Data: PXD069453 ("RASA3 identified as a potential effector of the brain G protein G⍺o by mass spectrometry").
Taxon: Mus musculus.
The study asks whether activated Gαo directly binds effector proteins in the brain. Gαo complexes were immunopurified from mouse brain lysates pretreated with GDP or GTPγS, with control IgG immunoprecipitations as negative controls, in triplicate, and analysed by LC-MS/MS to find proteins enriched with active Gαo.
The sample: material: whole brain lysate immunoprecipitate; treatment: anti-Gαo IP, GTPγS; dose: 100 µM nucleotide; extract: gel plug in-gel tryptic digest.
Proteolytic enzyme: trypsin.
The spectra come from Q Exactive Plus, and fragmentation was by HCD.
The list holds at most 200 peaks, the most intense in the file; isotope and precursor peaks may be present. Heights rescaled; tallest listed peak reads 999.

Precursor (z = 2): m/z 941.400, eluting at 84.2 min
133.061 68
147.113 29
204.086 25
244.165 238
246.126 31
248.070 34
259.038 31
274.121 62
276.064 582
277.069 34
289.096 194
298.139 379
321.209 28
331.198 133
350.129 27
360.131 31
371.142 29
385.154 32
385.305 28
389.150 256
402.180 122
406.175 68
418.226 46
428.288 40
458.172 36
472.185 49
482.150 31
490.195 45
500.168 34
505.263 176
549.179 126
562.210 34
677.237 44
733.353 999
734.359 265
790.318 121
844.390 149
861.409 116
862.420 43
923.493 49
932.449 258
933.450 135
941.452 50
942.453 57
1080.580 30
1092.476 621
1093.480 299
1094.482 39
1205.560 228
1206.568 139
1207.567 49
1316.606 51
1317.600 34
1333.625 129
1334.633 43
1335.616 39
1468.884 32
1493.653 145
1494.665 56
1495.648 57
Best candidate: DC(+57.02)LC(+57.02)QLC(+57.02)AQPMSSSPK (confidence 99%)
Molecular formula: C74H124N22O27S4
Share of listed intensity explained: 84%
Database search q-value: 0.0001
Order not fixed by the main ion series: D1-C2, P10-M11
Explained peaks: 147.113 y(1), 244.165 y(2), 331.198 y(3), 418.226 y(4), 505.263 y(5), 733.353 y(7), 861.409 y(8), 932.449 y(9), 1092.476 y(10), 1205.560 y(11), 1333.625 y(12), 1493.653 y(13), 276.064 b(2), 389.150 b(3), 549.179 b(4), 677.237 b(5), 790.318 b(6), 844.390 y(8)-17, 1316.606 y(12)-17, 371.142 b(3)-18, 248.070 a(2), 246.126 int(C(+57.02)L-28), 274.121 int(C(+57.02)L), 289.096 int(C(+57.02)Q), 360.131 int(C(+57.02)AQ), 402.180 int(LC(+57.02)Q), 490.195 int(PMSSS), 562.210 int(C(+57.02)LC(+57.02)Q), 277.069 b(2) isotope, 734.359 y(7) isotope, 862.420 y(8) isotope, 933.450 y(9) isotope, 1093.480 y(10) isotope, 1094.482 y(10) 2nd isotope, 1206.568 y(11) isotope, 1207.567 y(11) 2nd isotope, 1317.600 y(12)-17 isotope, 1334.633 y(12) isotope, 1494.665 y(13) isotope